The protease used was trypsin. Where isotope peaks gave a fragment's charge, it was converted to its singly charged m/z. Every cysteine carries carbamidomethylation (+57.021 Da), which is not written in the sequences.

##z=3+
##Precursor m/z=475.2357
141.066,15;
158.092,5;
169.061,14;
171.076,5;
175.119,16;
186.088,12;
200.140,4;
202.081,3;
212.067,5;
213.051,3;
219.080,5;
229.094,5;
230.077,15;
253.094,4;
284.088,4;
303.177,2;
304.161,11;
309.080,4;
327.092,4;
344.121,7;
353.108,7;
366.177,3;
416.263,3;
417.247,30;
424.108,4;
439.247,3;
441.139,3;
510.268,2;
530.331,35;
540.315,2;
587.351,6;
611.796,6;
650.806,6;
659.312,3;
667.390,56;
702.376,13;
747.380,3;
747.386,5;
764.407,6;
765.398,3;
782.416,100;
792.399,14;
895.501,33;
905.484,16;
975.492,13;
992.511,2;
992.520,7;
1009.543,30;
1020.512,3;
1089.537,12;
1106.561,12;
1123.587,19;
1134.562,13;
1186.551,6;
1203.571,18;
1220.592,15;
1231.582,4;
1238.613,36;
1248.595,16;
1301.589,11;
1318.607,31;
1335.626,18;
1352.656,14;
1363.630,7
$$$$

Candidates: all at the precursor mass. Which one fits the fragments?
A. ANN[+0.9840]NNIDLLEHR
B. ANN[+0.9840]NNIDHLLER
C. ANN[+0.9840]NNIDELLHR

B - ANN[+0.9840]NNIDHLLER. Matching b and y ions: 9 for A, 12 for B and 9 for C.

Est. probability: 0.95
Fragment annotation:
mz,ion
782.416,y6
667.390,y5
1238.613,y10
530.331,y4
895.501,y7
417.247,y3
1009.543,y8
1123.587,y9
1335.626,y11-NH3
175.119,y1
230.077,internal NN[+0.9840]
1352.656,y11
169.061,b2-NH3
1106.561,y9-NH3
186.088,b2
304.161,y2
344.121,internal NN[+0.9840]N
992.520,y8-NH3
764.407,y6-H2O
158.092,a2
229.094,internal NN
1231.582,b11-H2O
253.094,internal DH
284.088,b3-NH3
439.247,y7-H2O(2+)
366.177,internal IDH
202.081,internal NN[+0.9840]-CO